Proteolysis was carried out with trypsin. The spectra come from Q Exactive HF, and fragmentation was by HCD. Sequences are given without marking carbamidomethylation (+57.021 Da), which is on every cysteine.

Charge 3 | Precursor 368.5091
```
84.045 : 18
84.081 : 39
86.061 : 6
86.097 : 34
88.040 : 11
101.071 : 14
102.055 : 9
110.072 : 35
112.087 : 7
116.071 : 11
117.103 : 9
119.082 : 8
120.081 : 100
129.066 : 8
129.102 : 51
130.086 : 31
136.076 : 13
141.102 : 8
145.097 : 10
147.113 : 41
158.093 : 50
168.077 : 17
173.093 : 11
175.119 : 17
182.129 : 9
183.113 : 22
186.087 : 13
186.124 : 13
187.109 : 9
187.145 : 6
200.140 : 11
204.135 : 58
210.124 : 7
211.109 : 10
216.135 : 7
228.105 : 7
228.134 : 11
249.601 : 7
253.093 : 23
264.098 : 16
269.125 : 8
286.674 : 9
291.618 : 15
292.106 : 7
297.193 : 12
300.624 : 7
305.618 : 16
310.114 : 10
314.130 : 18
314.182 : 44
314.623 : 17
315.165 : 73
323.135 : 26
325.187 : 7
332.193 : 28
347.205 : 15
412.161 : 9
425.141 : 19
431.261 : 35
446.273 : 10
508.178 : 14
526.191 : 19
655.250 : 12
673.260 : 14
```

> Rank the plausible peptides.
GDHDTFVQGK (99%)

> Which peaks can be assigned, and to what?
m/z 120.081: imm. F
m/z 315.165: y3-NH3
m/z 204.135: y2
m/z 129.102: y1-H2O
m/z 158.093: QG-CO internal
m/z 314.182: y3-H2O
m/z 147.113: y1
m/z 84.081: imm. K-NH3
m/z 431.261: y4
m/z 110.072: imm. H
m/z 130.086: y1-NH3
m/z 332.193: y3
m/z 253.093: DH internal
m/z 425.141: b4
m/z 526.191: b5
m/z 84.045: imm. Q-NH3
m/z 101.071: imm. Q
m/z 673.260: b6
m/z 508.178: b5-H2O
m/z 186.124: y2-H2O
m/z 186.087: QG internal
m/z 655.250: b6-H2O
m/z 200.140: VQ-CO internal
m/z 88.040: imm. D
m/z 228.134: VQ internal
m/z 310.114: b3
m/z 187.109: y2-NH3
m/z 216.135: y4++
m/z 292.106: b3-H2O

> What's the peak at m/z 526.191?
m/z 526.191 is labelled b5, which refers to the first 5 residues (GDHDT), charge 1+.

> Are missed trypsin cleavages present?
It has none.

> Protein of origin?
Fatty acid synthase (fasn-1, P91871, Caenorhabditis elegans), residues 2589 to 2598.

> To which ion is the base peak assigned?
m/z 120.081 = imm. F; the immonium ion of phenylalanine.